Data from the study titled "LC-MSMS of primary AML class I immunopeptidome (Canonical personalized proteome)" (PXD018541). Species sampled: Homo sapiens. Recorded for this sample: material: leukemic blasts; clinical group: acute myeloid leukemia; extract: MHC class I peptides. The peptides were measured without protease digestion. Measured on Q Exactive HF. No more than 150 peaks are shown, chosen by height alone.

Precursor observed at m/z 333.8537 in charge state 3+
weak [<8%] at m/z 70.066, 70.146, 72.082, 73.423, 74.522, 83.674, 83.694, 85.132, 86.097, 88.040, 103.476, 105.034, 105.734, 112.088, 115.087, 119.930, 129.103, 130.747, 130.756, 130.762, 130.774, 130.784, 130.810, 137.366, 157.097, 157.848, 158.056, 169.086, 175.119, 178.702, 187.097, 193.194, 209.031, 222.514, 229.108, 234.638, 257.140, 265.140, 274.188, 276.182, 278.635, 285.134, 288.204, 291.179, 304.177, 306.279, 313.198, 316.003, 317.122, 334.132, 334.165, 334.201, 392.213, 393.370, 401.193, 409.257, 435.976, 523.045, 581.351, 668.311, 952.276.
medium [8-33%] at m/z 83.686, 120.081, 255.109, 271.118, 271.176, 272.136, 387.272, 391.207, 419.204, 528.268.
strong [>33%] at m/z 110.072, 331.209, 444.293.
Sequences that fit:
* DRFHGVRL | near certain
Formula: C44H70N16O11 | Monoisotopic mass: 998.5410 Da | Error: -1.7 ppm | Explained intensity: 61% | Bonds covered: 5 of 7 | From protein: Caspase recruitment domain-containing protein 8 (CARD8, Q9Y2G2) | Protein positions: 352-359 | Measured neutral mass: 998.539 Da | Stretches of unproven order: D1-R2, R7-L8
Ions assigned: 72.08 -> imm(V), 86.10 -> imm(L/I), 88.04 -> a1, 110.07 -> imm(H), 112.09 -> imm(R-NH3), 120.08 -> imm(F), 129.10 -> GV-CO internal, 157.10 -> GV internal, 255.11 -> b2-NH3, 257.14 -> FH-CO internal, 271.18 -> y2-NH3, 272.14 -> b2, 276.18 -> RF-CO internal, 278.64 -> b4^2, 285.13 -> FH internal, 288.20 -> y2, 291.18 -> y5^2, 304.18 -> RF internal, 313.20 -> GVR internal, 387.27 -> y3, 391.21 -> a3, 392.21 -> a3+i, 401.19 -> b3-H2O, 419.20 -> b3, 444.29 -> y4, 581.35 -> y5